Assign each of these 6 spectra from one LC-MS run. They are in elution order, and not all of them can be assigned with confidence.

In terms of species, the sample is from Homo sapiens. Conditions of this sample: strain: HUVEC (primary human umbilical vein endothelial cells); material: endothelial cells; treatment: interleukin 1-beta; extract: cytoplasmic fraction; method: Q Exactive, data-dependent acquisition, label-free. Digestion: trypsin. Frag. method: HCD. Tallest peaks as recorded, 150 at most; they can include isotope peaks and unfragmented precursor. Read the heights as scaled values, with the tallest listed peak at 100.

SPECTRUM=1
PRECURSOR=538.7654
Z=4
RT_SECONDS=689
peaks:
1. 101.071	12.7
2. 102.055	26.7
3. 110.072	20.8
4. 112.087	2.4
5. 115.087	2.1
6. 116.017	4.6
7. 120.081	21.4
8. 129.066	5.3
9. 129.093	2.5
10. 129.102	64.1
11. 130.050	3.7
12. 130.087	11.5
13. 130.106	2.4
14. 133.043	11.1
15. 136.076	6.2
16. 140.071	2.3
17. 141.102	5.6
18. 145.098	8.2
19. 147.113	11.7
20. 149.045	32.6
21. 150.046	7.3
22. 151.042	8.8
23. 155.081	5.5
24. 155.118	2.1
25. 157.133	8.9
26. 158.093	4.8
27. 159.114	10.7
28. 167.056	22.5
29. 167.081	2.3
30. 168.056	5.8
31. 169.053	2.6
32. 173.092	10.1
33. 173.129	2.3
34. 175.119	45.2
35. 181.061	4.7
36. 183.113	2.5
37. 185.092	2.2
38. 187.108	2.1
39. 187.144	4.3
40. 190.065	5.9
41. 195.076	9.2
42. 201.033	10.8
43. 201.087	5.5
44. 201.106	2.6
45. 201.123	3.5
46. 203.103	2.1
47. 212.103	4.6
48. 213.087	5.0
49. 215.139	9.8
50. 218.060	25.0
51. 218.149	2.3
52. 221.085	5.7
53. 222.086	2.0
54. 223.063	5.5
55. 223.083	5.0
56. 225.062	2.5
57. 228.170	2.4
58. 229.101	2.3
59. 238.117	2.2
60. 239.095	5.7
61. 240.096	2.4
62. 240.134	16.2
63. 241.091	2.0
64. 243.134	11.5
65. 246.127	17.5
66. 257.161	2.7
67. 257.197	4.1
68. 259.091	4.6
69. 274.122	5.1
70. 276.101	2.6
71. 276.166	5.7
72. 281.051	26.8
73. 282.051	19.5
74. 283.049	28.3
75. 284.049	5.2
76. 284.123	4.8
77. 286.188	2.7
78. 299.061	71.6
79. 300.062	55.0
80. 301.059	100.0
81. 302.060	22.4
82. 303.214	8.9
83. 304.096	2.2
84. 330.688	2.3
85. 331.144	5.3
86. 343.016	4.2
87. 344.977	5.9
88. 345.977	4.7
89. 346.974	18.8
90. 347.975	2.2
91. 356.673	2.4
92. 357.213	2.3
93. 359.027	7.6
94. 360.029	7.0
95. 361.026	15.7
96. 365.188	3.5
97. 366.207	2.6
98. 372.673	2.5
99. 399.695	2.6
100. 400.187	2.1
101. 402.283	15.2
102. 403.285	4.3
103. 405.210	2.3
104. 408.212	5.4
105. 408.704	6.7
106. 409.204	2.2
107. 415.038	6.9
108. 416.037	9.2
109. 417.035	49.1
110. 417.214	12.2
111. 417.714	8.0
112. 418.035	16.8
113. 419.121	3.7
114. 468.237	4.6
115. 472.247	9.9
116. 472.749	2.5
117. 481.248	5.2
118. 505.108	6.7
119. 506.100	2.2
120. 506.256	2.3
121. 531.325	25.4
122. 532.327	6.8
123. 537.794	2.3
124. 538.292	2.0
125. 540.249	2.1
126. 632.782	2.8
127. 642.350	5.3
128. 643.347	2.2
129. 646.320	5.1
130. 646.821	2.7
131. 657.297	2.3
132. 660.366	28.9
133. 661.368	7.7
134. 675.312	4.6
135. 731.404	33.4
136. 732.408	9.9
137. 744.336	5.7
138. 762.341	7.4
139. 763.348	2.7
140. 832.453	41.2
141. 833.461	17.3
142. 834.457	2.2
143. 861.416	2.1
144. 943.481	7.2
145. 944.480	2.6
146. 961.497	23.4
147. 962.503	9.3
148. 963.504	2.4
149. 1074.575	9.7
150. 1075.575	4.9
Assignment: [+43.0058]-KKMEDSVGC[+57.0215]LETAEEVKR (confident, 98%)
Modifications: carbamylation on the N-terminus and carbamidomethylation on C9 | Precursor error: +1.2 ppm | Share of listed intensity explained: 29% | Stretches of unproven order: K1-D5, G8-C9
Peak labels: immonium E (102.055), immonium R-NH3 (112.087), immonium C(cam) (133.043), y1-NH3 (158.093), y1 (175.119), y4-H2O^2+ (257.161), y2-NH3 (286.188), y2 (303.214), y5^2+ (330.688), int(GC[+57.0215]L) (331.144), int(EVK) (357.213), y6^2+ (366.207), b6-H2O^2+ (372.673), y3 (402.283), y3 isotope (403.285), y7-NH3^2+ (408.212), y8-H2O^2+ (472.247), y8-H2O^2+ isotope (472.749), y8^2+ (481.248), y4 (531.325), y4 isotope (532.327), y5-H2O (642.350), y11^2+ (646.320), y11^2+ isotope (646.821), b5-H2O (657.297), y5 (660.366), y5 isotope (661.368), b5 (675.312), y6 (731.404), y6 isotope (732.408), b6-H2O (744.336), b6 (762.341), b6 isotope (763.348), y7 (832.453), y7 isotope (833.461), y7 2nd isotope (834.457), b7 (861.416), y8-H2O (943.481), y8-H2O isotope (944.480), y8 (961.497), y8 isotope (962.503), y8 2nd isotope (963.504), y9 (1074.575), y9 isotope (1075.575)

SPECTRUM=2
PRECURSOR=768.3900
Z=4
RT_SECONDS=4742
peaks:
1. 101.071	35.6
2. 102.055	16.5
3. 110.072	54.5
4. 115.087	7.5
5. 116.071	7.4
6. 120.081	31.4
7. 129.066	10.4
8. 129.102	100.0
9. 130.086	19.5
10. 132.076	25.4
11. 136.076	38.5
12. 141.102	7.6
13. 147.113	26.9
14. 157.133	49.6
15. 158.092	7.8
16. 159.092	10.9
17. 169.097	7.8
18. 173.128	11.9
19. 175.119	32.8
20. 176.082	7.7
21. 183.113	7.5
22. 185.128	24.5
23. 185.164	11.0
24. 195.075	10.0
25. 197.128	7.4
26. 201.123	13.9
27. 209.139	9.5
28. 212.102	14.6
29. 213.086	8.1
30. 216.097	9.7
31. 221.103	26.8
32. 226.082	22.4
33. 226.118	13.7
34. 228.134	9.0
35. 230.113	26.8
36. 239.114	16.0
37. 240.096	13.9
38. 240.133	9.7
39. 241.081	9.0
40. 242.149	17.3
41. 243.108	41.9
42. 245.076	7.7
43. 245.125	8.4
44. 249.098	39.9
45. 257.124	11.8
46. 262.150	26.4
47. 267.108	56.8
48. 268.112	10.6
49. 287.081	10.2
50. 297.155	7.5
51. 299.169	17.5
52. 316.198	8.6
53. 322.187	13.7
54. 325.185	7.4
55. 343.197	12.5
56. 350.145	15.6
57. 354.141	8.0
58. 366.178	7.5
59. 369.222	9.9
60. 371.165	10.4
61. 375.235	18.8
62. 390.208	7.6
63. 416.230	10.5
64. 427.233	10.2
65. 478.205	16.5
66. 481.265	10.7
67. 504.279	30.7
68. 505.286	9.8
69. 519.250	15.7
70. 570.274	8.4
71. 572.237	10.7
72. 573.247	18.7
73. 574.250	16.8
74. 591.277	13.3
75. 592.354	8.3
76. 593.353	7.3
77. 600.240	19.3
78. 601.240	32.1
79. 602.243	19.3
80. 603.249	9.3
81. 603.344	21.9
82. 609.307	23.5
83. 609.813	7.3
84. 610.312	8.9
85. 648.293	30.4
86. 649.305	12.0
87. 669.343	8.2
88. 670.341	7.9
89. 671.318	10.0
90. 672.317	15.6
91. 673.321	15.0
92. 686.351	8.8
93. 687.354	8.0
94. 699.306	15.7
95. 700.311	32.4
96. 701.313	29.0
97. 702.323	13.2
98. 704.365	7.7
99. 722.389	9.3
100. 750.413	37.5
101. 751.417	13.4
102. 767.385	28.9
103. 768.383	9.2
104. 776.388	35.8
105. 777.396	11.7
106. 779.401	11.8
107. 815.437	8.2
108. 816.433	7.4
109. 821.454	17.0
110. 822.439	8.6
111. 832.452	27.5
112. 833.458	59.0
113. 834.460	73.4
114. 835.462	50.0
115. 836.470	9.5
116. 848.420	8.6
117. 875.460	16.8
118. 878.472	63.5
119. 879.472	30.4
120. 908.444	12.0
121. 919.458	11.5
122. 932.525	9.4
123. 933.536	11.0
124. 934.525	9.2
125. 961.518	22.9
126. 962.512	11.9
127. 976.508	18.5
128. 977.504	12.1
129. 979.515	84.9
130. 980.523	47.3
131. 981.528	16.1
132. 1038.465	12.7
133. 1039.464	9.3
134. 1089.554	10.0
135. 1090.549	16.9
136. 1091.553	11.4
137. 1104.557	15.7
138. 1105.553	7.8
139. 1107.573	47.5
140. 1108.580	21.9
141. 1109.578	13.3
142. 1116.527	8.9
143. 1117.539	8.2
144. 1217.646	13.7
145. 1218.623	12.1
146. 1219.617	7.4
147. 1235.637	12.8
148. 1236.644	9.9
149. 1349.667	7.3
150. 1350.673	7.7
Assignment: EHTQLLQQSSSQKDEILQTVKEEQSR at M+1 (tentative, 40%); else EHTQLLQQ[+0.9840]SSSQKDEILQTVKEEQSR (doubtful, 15%); else EHTQLLQ[+0.9840]QSSSQKDEILQTVKEEQSR (doubtful, 15%); else EHTQLLQQSSSQ[+0.9840]KDEILQTVKEEQSR (doubtful, 15%)
Peak labels (best match): immonium Q (101.071), a1 (102.055), immonium H (110.072), y1-NH3 (158.092), y1 (175.119), a2 (239.114), b4-NH3^2+ (240.096), y2-NH3 (245.125), b2-H2O (249.098), y2 (262.150), b2 (267.108), b2 isotope (268.112), int(TQL-H2O) (325.185), int(TQL) (343.197), b3-H2O (350.145), y3 (390.208), b4-H2O (478.205), y4 (519.250), y5 (648.293), b6-H2O (704.365), b6 (722.389), y6 (776.388), y6 isotope (777.396), y7 (875.460), y8 (976.508), y8 isotope (977.504), y9 (1104.557), y9 isotope (1105.553), y10 (1217.646)

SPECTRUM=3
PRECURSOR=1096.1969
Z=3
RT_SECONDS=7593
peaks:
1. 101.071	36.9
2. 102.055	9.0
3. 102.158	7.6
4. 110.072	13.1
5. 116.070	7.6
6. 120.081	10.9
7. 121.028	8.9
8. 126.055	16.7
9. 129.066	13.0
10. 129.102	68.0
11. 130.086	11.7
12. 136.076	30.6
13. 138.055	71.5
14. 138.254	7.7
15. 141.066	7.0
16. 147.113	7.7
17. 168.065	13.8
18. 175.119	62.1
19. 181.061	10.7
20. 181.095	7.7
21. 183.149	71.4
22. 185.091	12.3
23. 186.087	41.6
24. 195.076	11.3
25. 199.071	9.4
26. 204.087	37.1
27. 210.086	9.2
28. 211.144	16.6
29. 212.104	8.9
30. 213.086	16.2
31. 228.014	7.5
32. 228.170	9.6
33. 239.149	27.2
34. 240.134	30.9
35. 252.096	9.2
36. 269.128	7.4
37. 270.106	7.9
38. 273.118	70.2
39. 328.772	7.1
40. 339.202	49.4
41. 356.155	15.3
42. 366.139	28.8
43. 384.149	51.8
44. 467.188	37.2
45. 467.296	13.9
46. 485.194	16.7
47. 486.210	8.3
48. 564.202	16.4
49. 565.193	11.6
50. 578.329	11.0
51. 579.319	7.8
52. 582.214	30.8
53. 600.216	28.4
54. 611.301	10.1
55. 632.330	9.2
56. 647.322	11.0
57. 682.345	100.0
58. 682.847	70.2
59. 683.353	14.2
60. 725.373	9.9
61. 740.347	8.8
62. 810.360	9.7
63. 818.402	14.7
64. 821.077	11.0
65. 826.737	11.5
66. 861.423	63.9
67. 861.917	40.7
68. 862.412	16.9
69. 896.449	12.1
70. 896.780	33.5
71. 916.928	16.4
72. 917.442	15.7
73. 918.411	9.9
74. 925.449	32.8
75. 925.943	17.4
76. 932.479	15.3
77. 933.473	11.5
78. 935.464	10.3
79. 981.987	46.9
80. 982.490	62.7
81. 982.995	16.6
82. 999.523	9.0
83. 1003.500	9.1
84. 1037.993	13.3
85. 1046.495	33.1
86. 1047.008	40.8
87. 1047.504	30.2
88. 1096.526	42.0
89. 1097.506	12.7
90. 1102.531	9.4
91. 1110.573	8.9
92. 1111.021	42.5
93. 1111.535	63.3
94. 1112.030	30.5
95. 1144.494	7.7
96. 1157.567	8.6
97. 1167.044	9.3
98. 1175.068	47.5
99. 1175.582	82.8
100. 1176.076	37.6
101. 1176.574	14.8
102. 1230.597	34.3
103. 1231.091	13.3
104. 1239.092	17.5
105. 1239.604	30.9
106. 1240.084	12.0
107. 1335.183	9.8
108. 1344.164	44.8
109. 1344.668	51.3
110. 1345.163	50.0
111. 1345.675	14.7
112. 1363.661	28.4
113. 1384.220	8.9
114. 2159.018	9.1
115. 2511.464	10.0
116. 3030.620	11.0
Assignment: [-17.0265]-QSGQTDPLQKEELQSGVDAANSAAQQYQRR (fairly confident, 90%)
Modifications: cyclisation to pyroglutamate on the N-terminus | Precursor error: +2.4 ppm | Share of listed intensity explained: 60% | Stretches of unproven order: Q1-S2, G3-Q4, P7-L8, S15-D18, N21-R29
Peak labels: immonium Q (101.071), immonium E (102.055), immonium Y (136.076), y1 (175.119), b2-H2O (181.061), int(PL-CO) (183.149), int(DP-CO) (185.091), int(GQ) (186.087), b2 (199.071), int(PL) (211.144), int(DP) (213.086), int(SGQ) (273.118), int(PLQ) (339.202), a4 (356.155), b4-H2O (366.139), b4 (384.149), b5-H2O (467.188), int(PLQK) (467.296), b5 (485.194), b6-H2O (582.214), b6 (600.216), y10^2+ (611.301), y12^2+ (682.345), y12^2+ isotope (682.847), y12^2+ 2nd isotope (683.353), int(PLQKEE) (725.373), b8 (810.360), y16^2+ (861.423), y16^2+ isotope (861.917), y16^2+ 2nd isotope (862.412), y17-NH3^2+ (916.928), y17^2+ (925.449), y17^2+ isotope (925.943), y7-NH3 (932.479), y18^2+ (981.987), y18^2+ isotope (982.490), y18^2+ 2nd isotope (982.995), y8-NH3 (1003.500), y19-NH3^2+ (1037.993), y19^2+ (1046.495), y20-NH3^2+ (1102.531), y20^2+ (1111.021), y21^2+ (1175.068), y22-NH3^2+ (1230.597), y22-NH3^2+ isotope (1231.091), y22^2+ (1239.092), y22^2+ isotope (1239.604), y24-H2O^2+ (1335.183), y24^2+ (1344.164), y24^2+ isotope (1344.668), y24^2+ 2nd isotope (1345.163), y24^2+ 3rd isotope (1345.675), y12 (1363.661)

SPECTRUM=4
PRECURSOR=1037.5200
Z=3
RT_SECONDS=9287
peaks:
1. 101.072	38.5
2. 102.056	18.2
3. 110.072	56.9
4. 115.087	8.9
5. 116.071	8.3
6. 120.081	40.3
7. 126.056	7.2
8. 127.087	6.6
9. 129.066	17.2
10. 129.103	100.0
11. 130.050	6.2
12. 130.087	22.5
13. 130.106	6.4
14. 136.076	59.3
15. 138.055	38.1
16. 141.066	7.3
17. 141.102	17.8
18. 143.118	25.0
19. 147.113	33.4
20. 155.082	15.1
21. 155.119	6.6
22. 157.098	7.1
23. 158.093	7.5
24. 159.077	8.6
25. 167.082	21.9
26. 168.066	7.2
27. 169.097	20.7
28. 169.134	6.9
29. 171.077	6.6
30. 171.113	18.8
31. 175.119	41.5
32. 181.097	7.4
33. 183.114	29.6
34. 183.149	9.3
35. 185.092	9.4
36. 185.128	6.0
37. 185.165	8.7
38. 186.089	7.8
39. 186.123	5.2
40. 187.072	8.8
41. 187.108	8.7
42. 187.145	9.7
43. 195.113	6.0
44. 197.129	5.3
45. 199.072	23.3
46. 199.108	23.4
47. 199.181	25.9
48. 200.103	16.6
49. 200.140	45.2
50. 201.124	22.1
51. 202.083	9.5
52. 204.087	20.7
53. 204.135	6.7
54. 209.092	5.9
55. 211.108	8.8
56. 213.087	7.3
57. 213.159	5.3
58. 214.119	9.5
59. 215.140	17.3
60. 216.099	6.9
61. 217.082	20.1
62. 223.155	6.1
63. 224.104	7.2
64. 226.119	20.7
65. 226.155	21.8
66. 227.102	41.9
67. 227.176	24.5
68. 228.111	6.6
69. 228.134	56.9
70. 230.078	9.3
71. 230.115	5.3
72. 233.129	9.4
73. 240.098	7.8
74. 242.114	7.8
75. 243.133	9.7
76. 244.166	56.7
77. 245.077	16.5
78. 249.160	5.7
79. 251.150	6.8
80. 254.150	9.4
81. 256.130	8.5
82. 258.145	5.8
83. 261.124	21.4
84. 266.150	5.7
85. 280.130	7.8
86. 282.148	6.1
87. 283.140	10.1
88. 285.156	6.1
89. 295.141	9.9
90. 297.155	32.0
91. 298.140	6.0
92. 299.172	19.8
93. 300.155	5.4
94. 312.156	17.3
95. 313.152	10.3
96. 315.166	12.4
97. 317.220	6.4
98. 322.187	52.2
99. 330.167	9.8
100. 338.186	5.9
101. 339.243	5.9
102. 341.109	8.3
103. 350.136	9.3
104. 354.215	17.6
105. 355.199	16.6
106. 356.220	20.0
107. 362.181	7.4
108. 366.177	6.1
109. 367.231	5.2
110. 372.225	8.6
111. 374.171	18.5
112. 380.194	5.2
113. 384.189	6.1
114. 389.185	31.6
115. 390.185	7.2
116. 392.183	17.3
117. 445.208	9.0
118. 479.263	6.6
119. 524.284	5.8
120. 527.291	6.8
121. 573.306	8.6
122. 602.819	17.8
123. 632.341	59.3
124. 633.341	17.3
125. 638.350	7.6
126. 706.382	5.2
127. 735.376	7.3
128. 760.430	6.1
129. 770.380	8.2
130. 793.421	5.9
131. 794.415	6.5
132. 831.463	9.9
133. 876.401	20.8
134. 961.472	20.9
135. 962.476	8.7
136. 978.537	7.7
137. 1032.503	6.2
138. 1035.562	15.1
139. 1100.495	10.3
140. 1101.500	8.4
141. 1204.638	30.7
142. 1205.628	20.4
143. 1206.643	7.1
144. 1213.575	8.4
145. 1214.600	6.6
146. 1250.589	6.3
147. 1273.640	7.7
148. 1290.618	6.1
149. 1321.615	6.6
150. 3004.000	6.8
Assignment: ESIVQVHIEVLDENDNAPEFAKPYQPK at M+1 (leaning, 65%); else ESIVQVHIEVLDENDN[+0.9840]APEFAKPYQPK (doubtful, 10%); else ESIVQVHIEVLDEN[+0.9840]DNAPEFAKPYQPK (doubtful, 10%)
Peak labels (best match): immonium Q (101.072), a1 (102.056), immonium H (110.072), immonium F (120.081), y1-H2O (129.103), y1-NH3 (130.087), y1-H2O isotope (130.106), immonium Y (136.076), y1 (147.113), b2-H2O (199.072), b2 (217.082), y2-H2O (226.155), y2 (244.166), int(APE-H2O) (280.130), int(NAP) (283.140), int(APE) (298.140), b3-H2O (312.156), b3 (330.167), y3-H2O (354.215), y3-NH3 (355.199), int(HIE-H2O) (362.181), y3 (372.225), int(PEF) (374.171), int(HIE) (380.194), int(PYQ) (389.185), int(PYQ) isotope (390.185), int(APEF) (445.208), int(VHIE) (479.263), int(PEFAK) (573.306), y10^2+ (602.819), y5 (632.341), y5 isotope (633.341), y6 (760.430), b7 (793.421), b14-H2O^2+ (794.415), y7 (831.463), y8 (978.537), b9 (1035.562), y10 (1204.638)

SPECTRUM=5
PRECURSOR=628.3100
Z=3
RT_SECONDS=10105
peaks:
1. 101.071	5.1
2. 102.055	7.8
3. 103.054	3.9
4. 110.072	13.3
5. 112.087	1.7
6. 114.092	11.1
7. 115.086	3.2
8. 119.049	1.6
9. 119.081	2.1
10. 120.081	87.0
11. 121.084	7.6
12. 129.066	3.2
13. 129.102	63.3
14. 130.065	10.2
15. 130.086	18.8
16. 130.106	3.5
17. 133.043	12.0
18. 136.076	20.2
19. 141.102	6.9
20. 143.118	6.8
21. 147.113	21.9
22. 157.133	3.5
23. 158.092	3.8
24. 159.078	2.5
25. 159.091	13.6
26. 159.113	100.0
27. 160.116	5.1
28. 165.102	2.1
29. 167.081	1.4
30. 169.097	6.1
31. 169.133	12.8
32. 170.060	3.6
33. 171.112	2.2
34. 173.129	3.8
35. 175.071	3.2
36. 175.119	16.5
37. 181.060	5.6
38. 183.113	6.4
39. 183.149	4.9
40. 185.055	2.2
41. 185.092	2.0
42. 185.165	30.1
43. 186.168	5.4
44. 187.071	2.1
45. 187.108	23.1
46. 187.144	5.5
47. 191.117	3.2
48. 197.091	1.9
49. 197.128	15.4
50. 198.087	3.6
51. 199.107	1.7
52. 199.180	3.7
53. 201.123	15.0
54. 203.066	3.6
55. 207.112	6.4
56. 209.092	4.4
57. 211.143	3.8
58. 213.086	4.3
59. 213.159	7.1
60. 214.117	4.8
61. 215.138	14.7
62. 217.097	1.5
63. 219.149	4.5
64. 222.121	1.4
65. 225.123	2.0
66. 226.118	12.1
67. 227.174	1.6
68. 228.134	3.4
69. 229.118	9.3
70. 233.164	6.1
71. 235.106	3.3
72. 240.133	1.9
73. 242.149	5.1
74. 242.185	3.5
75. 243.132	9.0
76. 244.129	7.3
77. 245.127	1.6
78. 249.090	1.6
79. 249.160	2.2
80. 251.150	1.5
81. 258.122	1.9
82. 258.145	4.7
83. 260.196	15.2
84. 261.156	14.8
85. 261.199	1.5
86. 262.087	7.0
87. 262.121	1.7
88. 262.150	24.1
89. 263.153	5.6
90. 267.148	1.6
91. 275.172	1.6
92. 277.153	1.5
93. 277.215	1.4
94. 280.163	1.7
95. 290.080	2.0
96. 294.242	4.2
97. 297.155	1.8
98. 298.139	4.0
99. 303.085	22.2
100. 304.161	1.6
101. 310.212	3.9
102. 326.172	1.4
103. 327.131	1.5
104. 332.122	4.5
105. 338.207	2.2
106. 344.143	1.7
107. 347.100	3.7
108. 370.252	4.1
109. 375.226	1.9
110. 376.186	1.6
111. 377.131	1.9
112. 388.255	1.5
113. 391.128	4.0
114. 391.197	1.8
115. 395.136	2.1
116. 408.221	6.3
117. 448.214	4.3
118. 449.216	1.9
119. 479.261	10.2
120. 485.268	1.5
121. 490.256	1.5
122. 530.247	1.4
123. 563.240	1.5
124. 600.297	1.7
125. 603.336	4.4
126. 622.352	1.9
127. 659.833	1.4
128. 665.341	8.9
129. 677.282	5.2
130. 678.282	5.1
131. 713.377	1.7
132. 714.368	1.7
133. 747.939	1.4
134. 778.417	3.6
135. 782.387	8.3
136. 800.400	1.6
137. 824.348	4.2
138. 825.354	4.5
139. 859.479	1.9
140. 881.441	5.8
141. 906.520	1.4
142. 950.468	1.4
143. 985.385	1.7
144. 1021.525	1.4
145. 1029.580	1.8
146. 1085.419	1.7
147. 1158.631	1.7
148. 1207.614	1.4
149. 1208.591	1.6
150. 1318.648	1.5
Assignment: SVVNM[+15.9949]EWDKIWAFNK (confident, 99%)
Modifications: oxidation on M5 | Precursor error: -0.1 ppm | Share of listed intensity explained: 42% | Stretches of unproven order: S1-V2, V3-E6, W7-D8
Peak labels: immonium E (102.055), immonium F (120.081), immonium F isotope (121.084), y1-H2O (129.102), y1-NH3 (130.086), y1-H2O isotope (130.106), y1 (147.113), immonium W (159.091), a2 (159.113), a2 isotope (160.116), b2-H2O (169.097), b2 (187.108), y4^2+ (240.133), y2-NH3 (244.129), y2 (261.156), int(NM[+15.9949]E) (391.128), y3-NH3 (391.197), y3 (408.221), y4 (479.261), y10-H2O^2+ (659.833), y5 (665.341), y6 (778.417), y7 (906.520), y9 (1207.614), y10-H2O (1318.648)
Likely co-fragmented peptide: ELIEPVLTC[+57.0215]FNDADSR (3+), giving y1 (175.119), b2 (243.132), y2 (262.150), y4 (448.214), y5 (563.240), y6 (677.282), y7 (824.348)

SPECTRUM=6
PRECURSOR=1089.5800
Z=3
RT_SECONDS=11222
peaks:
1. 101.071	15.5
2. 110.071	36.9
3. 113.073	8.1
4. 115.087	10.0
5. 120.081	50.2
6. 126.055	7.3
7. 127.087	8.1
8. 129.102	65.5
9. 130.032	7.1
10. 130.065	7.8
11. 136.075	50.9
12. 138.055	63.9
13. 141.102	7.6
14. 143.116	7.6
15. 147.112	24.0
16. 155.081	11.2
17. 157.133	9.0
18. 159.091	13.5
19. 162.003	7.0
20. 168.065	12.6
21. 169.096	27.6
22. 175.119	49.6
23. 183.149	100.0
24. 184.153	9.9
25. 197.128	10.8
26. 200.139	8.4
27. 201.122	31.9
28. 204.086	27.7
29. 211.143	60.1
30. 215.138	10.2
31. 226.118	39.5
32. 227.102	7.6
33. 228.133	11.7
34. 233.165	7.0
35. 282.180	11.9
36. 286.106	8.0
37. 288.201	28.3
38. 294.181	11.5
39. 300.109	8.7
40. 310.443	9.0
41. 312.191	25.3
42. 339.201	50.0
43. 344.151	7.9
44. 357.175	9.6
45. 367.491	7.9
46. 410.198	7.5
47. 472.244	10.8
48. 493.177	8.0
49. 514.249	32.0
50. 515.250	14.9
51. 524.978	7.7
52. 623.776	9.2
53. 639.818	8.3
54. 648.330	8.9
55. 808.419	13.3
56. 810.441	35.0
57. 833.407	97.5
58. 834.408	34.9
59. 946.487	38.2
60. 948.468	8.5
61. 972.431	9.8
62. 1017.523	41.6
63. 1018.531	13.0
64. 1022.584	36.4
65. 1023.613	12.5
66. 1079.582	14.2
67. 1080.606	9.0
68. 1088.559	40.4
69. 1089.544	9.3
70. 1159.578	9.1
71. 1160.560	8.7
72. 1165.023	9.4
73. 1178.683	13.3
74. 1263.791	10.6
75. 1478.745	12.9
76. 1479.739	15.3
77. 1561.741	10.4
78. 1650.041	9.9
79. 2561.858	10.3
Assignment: DLSRLPQLVGVSTPLQGGSNSAAAIGQSSGELR at M+1 (fairly confident, 90%)
Modifications: none | Share of listed intensity explained: 34% | Stretches of unproven order: D1-R4, L5-Q7, L8-V9, G10-V11, S12-Q16, G17-A23, G26-Q27, S28-E31
Peak labels: immonium Q (101.071), y1 (175.119), a2 (201.122), y2 (288.201), int(TPL-H2O) (294.181), int(TPL) (312.191), int(LPQ) (339.201), int(NSAA) (344.151), b4 (472.244), y6 (648.330), b7 (810.441), y8 (833.407), y8 isotope (834.408), y9 (946.487), y10 (1017.523), y10 isotope (1018.531), b9 (1022.584), b11 (1178.683), y17 (1561.741)